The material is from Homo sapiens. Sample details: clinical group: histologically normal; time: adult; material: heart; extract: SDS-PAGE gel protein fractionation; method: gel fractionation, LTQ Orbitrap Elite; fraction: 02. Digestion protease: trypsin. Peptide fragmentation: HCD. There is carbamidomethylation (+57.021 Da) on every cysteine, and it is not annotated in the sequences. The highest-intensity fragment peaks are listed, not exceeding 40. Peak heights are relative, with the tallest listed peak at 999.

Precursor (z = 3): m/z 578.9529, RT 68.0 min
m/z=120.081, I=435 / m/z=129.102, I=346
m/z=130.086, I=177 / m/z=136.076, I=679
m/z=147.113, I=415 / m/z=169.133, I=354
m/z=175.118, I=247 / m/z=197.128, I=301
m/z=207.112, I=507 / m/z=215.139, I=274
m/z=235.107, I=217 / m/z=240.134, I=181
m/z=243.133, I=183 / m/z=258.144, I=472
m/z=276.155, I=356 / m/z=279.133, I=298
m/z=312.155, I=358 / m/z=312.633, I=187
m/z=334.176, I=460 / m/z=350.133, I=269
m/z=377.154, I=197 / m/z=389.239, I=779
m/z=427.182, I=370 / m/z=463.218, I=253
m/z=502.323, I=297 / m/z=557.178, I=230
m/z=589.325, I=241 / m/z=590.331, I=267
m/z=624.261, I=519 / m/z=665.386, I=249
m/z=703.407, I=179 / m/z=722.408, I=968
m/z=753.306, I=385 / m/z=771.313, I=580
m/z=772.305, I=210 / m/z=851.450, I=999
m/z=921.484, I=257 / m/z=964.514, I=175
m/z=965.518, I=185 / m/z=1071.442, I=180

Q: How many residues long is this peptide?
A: 16 residues long.

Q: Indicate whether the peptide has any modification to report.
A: No, none.

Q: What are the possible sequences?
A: {"PVDDGGTEIEGYILEK": 0.99}

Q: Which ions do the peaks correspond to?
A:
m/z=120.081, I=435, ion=? / m/z=129.102, I=346, ion=y1-H2O
m/z=130.086, I=177, ion=y1-NH3 / m/z=136.076, I=679, ion=imm Y
m/z=147.113, I=415, ion=y1 / m/z=169.133, I=354, ion=a2
m/z=175.118, I=247, ion=? / m/z=197.128, I=301, ion=b2
m/z=207.112, I=507, ion=? / m/z=215.139, I=274, ion=int(EI-CO)
m/z=235.107, I=217, ion=? / m/z=240.134, I=181, ion=?
m/z=243.133, I=183, ion=int(EI) / m/z=258.144, I=472, ion=y2-H2O
m/z=276.155, I=356, ion=y2 / m/z=279.133, I=298, ion=?
m/z=312.155, I=358, ion=b3 / m/z=312.633, I=187, ion=?
m/z=334.176, I=460, ion=int(GYI) / m/z=350.133, I=269, ion=int(EGY)
m/z=377.154, I=197, ion=? / m/z=389.239, I=779, ion=y3
m/z=427.182, I=370, ion=b4 / m/z=463.218, I=253, ion=int(IEGY)
m/z=502.323, I=297, ion=y4 / m/z=557.178, I=230, ion=?
m/z=589.325, I=241, ion=? / m/z=590.331, I=267, ion=?
m/z=624.261, I=519, ion=b7-H2O / m/z=665.386, I=249, ion=y5
m/z=703.407, I=179, ion=? / m/z=722.408, I=968, ion=y6
m/z=753.306, I=385, ion=b8-H2O / m/z=771.313, I=580, ion=b8
m/z=772.305, I=210, ion=? / m/z=851.450, I=999, ion=y7
m/z=921.484, I=257, ion=? / m/z=964.514, I=175, ion=?
m/z=965.518, I=185, ion=? / m/z=1071.442, I=180, ion=?

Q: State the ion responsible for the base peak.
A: At m/z 851.450: y7, corresponding to the last 7 residues (EGYILEK), charge 1+.

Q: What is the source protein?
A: Titin (TTN, Q8WZ42), residues 25852 to 25867.